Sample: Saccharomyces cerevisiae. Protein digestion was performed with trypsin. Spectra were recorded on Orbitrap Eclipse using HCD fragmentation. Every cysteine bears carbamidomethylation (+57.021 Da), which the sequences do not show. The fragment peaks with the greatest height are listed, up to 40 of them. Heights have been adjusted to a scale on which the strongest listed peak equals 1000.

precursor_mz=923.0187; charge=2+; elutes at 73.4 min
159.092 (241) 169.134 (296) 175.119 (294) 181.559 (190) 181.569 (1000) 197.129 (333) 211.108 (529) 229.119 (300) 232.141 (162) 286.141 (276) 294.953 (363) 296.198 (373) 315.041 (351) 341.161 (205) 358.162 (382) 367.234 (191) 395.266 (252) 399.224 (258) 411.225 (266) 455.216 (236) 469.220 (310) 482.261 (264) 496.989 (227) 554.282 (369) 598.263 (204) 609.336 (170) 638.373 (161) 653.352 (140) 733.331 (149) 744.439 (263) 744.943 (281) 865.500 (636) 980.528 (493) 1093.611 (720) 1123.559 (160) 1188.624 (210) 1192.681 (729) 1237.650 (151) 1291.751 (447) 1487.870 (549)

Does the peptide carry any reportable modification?
Affirmative: acetylation on the N-terminus and acetylation on K11.

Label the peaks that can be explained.
- 175.119: y1 +R
- 232.141: y2 +G
- 638.373: y6
- 1093.611: y10
- 1192.681: y11 +V
- 1291.751: y12 +V
- 1487.870: y14 +PV
- 744.439: y14^2
- 229.119: b2 +[+42.0106]-SV
- 358.162: b3 +E
- 455.216: b4 +P
- 554.282: b5 +V
- 653.352: b6 +V
- 865.500: b8 +VI
- 980.528: b9 +D
- 211.108: b2-H2O
- 169.134: int(PV-CO)
- 197.129: int(PV)
- 286.141: int(IDG)
- 296.198: int(PVV)
- 395.266: int(PVVV)
- 744.943: y14^2 isotope

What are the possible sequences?
[+42.0106]-SVEPVVVIDGK[+42.0106]GHLVGR
Reliability: very strong, 99%

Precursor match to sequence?
The m/z should be 923.0151 in theory, so the error is +3.9 ppm.

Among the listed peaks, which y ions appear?
y1, y2, y6, y10, y11, y12 and y14.

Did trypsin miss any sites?
There are none.